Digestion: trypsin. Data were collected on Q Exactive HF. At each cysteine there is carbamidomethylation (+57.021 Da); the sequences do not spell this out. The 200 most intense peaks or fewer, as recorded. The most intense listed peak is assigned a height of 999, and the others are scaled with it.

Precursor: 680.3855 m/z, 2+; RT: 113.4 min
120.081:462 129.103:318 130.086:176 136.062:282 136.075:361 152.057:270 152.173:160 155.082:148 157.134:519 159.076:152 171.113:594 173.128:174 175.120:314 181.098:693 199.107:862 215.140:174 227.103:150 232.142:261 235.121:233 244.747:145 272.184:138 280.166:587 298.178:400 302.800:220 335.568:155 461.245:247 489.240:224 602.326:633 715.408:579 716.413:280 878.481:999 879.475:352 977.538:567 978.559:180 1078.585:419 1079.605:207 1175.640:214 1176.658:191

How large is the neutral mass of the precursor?
1358.756 Da, i.e. (m/z − 1.00728) × 2.

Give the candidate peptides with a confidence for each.
- AIPTVYILQEGR (prob. 99%)

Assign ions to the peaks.
immonium Y = 136.075, a_2+ = 157.134, int. PT-CO = 171.113, y_1+ = 175.120, int. PT-H2O = 181.098, int. PT = 199.107, y_2+ = 232.142, int. PTV-H2O = 280.166, int. PTV = 298.178, y_4+ = 489.240, y_5+ = 602.326, y_6+ = 715.408, y_6+ M+1 = 716.413, y_7+ = 878.481, y_8+ = 977.538, y_9+ = 1078.585, y_10+ = 1175.640

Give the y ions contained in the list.
y1, y2, y4, y5, y6, y7, y8, y9 and y10.

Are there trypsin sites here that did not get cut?
No site was missed.

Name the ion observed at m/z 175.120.
m/z 175.120 represents y_1+, namely the last residue (R), charge 1+.

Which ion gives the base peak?
m/z 878.481, ion y_7+, the last 7 residues (YILQEGR), charge 1+.